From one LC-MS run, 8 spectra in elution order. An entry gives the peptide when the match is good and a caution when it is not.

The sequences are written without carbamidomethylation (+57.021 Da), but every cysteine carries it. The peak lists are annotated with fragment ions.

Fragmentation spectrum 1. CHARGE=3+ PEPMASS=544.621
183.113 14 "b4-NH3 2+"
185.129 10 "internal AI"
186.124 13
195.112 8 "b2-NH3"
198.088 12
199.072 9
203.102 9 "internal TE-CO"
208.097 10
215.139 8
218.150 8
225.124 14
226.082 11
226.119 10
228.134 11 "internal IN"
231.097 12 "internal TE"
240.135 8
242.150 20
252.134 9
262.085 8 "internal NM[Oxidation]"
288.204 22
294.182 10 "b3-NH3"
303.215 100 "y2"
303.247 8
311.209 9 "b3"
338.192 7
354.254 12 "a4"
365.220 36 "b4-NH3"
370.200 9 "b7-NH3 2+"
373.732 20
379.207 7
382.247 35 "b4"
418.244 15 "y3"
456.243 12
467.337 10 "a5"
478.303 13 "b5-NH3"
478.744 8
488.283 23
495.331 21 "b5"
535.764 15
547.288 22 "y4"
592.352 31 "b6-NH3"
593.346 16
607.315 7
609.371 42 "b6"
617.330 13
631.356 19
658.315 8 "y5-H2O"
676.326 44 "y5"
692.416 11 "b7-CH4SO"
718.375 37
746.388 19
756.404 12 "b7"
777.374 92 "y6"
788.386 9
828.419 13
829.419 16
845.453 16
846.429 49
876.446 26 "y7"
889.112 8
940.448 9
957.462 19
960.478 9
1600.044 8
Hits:
* [Delta:H(2)C(2)]-KGVAINM[Oxidation]VTEEDKR	0.90
PTMs: an acetaldehyde adduct on the N-terminus and oxidation on M7
Backbone bonds with an ion: 10 of 13
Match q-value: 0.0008
Protein: Eukaryotic initiation factor 4A-I (EIF4A1, P60842)
Residues whose order the peaks leave open: K1-V3, K13-R14

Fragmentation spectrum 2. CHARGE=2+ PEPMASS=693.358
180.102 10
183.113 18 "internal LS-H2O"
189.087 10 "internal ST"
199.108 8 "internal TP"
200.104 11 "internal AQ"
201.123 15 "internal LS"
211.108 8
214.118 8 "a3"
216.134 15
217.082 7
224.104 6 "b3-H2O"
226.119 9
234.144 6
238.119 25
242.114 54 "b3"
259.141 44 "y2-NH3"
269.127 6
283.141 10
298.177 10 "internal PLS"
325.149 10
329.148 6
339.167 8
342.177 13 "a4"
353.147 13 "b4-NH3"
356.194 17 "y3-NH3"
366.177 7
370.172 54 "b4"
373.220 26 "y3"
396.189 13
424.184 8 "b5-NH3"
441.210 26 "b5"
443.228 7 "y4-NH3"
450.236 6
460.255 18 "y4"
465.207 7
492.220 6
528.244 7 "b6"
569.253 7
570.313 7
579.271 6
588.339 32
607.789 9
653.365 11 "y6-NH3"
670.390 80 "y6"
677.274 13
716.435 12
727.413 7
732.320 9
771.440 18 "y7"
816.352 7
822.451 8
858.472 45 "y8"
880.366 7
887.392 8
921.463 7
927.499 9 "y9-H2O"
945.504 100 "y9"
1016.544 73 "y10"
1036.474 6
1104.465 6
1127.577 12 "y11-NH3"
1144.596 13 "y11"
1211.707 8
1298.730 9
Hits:
* [Delta:H(2)C(2)]-SGAQASSTPLSPTR	0.80

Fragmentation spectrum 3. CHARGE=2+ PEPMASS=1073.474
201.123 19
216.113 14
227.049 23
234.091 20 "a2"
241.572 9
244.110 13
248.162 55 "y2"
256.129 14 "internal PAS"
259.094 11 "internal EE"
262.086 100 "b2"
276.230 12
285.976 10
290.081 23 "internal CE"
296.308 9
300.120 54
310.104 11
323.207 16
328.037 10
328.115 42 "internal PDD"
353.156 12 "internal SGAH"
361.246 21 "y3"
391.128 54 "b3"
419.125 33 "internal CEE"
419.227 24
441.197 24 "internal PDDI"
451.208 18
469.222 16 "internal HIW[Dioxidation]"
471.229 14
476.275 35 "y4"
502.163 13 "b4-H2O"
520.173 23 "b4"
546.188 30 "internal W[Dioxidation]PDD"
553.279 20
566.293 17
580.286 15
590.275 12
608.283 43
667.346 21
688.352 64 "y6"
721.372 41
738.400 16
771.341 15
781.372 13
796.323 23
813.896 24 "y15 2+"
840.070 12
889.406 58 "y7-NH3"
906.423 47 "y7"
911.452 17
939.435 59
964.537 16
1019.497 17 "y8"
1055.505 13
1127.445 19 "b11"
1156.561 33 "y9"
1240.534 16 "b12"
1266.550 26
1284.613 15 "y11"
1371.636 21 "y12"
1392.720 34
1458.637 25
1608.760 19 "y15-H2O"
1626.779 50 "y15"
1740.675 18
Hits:
* TCEEPASSGAHIW[Dioxidation]PDDITK	0.90
PTMs: dioxidation on W13
Backbone bonds with an ion: 12 of 18
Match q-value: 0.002
Protein: Inactive rhomboid protein 2 (RHBDF2, Q6PJF5)
Residues whose order the peaks leave open: T1-C2, P5-S7, G9-A10, P14-D15, T18-K19

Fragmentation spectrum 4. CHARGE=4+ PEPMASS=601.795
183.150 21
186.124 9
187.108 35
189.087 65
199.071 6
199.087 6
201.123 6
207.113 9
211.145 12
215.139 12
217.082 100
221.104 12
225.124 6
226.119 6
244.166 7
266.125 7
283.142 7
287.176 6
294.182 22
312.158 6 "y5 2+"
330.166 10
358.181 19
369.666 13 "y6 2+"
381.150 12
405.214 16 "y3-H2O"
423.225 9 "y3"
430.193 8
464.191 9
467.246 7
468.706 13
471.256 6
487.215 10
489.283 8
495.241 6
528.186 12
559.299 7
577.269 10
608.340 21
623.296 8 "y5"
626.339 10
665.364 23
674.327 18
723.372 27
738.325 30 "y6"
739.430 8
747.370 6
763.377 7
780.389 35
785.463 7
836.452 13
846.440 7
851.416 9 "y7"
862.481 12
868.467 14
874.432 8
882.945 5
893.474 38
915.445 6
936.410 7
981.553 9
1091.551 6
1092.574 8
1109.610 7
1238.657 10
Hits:
* M[Oxidation]FFEDEKPALLSQIDAEFEK via the M+1 peak	0.30

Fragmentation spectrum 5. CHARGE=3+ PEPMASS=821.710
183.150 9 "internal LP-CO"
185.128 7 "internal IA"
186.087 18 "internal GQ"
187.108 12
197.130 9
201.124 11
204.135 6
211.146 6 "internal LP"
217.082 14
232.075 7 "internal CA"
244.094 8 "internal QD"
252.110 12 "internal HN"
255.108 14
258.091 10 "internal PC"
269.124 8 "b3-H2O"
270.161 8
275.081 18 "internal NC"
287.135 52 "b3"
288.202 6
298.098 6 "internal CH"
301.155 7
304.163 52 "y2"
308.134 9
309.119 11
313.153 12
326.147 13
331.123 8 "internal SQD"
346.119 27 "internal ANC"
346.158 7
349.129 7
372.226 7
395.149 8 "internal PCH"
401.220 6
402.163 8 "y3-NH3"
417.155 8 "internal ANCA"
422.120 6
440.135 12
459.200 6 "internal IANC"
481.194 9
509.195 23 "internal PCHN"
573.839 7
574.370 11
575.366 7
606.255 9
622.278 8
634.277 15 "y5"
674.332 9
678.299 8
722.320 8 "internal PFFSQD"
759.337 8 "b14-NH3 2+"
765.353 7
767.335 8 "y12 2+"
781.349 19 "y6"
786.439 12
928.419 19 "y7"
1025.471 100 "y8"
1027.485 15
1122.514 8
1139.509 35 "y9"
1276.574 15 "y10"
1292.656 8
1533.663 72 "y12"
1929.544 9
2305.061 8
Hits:
* TGQIANCALPCHNPFFSQDER via the M+1 peak	0.90
PTMs: only the fixed ones
Backbone bonds with an ion: 9 of 20
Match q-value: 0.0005
Protein: Frizzled-8 (FZD8, Q9H461)
Residues whose order the peaks leave open: T1-Q3, I4-L9, P10-C11, S17-D19, E20-R21

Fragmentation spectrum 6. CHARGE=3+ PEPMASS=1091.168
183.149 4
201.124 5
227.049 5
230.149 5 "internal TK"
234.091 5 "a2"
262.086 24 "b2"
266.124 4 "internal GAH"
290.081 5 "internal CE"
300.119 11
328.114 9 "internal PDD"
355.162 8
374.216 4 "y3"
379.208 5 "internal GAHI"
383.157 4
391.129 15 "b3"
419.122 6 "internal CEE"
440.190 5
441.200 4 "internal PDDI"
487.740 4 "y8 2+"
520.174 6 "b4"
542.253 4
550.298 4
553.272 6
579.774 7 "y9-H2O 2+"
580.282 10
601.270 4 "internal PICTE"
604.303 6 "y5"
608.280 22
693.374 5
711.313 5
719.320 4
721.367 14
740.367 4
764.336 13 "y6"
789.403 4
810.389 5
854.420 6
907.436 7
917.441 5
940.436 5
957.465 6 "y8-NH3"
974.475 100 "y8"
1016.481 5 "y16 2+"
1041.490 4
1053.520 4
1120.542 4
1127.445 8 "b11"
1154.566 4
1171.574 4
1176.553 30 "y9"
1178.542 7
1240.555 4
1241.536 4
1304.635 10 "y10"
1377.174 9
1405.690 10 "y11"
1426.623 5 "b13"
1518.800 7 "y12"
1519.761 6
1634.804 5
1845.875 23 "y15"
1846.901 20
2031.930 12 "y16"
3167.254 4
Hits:
* TCEEPASSGAHIWPDDITKW[Oxidation]PICTEQAR	0.90
PTMs: oxidation on W20
Backbone bonds with an ion: 14 of 27
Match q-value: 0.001
Protein: Inactive rhomboid protein 2 (RHBDF2, Q6PJF5)
Residues whose order the peaks leave open: T1-C2, P5-H11, P14-D16, P21-I22, T24-E25, Q26-R28

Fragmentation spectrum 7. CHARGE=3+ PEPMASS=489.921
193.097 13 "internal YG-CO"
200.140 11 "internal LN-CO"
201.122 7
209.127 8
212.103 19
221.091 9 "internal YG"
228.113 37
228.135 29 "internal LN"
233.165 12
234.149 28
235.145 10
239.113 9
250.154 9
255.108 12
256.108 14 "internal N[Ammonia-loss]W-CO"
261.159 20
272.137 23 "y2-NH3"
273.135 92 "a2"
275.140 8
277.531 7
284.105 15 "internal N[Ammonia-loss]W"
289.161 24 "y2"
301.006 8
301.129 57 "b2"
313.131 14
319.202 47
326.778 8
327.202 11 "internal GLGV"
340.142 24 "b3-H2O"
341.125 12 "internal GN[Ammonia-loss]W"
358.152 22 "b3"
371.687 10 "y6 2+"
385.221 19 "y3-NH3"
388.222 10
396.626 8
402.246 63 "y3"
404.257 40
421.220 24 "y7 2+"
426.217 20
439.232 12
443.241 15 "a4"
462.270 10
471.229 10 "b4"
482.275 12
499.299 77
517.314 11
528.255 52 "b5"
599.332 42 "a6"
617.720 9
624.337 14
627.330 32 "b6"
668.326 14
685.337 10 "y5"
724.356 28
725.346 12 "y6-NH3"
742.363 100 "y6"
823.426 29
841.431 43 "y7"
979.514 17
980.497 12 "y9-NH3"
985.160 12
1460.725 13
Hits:
* HYGLGVVGN[Ammonia-loss]WLNR	0.65
* HYGLGVVGNWLN[Ammonia-loss]R	0.05
The site of the modification is ambiguous.

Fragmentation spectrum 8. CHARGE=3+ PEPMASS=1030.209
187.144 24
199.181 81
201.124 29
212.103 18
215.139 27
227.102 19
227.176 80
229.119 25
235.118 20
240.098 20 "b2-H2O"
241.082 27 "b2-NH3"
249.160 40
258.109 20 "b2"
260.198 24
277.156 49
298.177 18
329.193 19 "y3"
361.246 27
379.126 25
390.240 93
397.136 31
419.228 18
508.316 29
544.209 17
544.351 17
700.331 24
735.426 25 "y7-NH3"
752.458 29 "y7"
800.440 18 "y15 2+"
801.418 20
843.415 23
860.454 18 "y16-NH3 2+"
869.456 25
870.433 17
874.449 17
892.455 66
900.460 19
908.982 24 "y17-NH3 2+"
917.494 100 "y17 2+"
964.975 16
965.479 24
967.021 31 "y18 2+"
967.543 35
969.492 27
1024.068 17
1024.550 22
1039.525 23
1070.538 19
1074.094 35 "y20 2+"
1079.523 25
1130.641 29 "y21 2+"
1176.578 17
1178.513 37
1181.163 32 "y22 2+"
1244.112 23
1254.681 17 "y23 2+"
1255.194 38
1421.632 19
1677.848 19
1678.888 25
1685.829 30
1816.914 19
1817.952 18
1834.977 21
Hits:
* QESSFFTLTIVPHGYTEVANIPVARPGR via the M+2 peak	0.90
PTMs: none
Backbone bonds with an ion: 10 of 27
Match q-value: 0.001
Protein: Intermembrane lipid transfer protein VPS13C (VPS13C, Q709C8)
Residues whose order the peaks leave open: Q1-E2, S3-F5, T9-I10, P12-H13, G14-I21, P22-R25, P26-R28

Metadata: Source species: Homo sapiens. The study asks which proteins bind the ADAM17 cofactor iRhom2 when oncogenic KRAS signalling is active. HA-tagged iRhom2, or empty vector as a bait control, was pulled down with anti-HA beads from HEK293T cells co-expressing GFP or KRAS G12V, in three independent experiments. Recorded for this sample: material: cells (anti-HA immunoprecipitate); genotype: HA-iRhom2 wild type; treatment: GFP control; medium: DMEM high glucose with 10% FBS; extract: anti-HA pull-down, on-bead tryptic digest. Proteolytic enzyme: trypsin. Spectra from Q Exactive, fragmentation method HCD.